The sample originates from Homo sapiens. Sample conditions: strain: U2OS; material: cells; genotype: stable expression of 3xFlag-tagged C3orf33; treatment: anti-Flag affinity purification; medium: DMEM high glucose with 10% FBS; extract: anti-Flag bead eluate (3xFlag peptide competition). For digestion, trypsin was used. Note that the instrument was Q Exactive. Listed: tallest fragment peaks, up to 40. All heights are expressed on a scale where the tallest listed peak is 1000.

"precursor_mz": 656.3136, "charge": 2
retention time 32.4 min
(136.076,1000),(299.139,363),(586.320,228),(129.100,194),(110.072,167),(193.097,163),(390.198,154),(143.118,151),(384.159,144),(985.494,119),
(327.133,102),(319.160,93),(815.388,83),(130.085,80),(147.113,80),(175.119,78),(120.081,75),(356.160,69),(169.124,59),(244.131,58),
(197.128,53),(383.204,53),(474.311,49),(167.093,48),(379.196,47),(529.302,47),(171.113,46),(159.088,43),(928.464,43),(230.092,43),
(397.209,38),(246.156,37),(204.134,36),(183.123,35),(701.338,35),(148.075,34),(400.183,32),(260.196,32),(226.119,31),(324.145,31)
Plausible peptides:
1. YYGINDPVAD(+57.02)K: likely
Neutral mass: 1310.613 Da
Labelled peaks:
147.113	y1
319.160	y2
390.198	y3
586.320	y5
701.338	y6
815.388	y7
928.464	y8
985.494	y9
327.133	b2
384.159	b3
130.085	y1-NH3
299.139	a2
356.160	a3
143.118	int GI-CO
171.113	int GI
197.128	int PV
400.183	int GIND
136.076	immonium Y